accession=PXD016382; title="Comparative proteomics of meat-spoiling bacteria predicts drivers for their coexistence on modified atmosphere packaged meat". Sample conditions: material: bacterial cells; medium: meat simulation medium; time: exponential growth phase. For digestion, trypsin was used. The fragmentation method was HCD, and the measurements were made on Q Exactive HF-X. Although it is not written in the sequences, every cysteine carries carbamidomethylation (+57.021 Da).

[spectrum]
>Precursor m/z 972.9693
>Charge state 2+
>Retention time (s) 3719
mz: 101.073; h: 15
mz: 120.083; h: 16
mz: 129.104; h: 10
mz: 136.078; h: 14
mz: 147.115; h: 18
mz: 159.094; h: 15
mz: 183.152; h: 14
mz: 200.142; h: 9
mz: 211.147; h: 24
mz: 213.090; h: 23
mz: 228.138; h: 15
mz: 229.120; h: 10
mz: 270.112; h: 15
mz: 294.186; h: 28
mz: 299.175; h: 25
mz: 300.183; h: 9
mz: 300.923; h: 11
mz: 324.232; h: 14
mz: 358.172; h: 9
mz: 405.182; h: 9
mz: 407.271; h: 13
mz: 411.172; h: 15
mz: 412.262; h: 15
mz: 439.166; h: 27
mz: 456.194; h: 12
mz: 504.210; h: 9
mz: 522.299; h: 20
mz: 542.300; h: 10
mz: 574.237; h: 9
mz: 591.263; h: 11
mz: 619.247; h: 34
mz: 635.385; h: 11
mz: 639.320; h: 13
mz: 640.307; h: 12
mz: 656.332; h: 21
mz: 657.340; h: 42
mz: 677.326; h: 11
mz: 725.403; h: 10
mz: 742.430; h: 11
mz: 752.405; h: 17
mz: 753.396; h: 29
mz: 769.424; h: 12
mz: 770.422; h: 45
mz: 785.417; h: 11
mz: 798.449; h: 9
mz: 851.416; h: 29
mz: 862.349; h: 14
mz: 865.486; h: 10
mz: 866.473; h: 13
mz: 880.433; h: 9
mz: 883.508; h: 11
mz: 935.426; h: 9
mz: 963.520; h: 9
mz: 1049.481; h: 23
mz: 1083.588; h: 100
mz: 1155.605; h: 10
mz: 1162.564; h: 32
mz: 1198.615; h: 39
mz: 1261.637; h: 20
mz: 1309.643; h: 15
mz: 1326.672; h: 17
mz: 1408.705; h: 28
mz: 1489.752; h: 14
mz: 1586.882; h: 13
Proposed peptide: WGPDYQDPSTYIDLFK (secure)
PTMs: none
Chemical formula: C92H125N19O28
Calculated monoisotopic mass: 1943.8941 Da
Precursor mass error: +15.4 ppm
Matched intensity: 42%
Cleavages seen: 11 of 15
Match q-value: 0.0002
Organism: Brochothrix thermosphacta
Order not fixed by the main ion series: W1-G2, P3-D4, P8-T10
Annotated peaks:
101.07: imm. Q
120.08: imm. F
129.10: y1-H2O
136.08: imm. Y
147.12: y1
159.09: imm. W
270.11: internal GPD
294.19: y2
407.27: y3
456.19: b4
522.30: y4
542.30: y9++
619.25: internal PDYQD
635.39: y5
677.33: internal PSTYID
798.45: y6
851.42: y14++
862.35: b7
1083.59: y9
1198.62: y10
1309.64: y11-NH3
1326.67: y11
1489.75: y12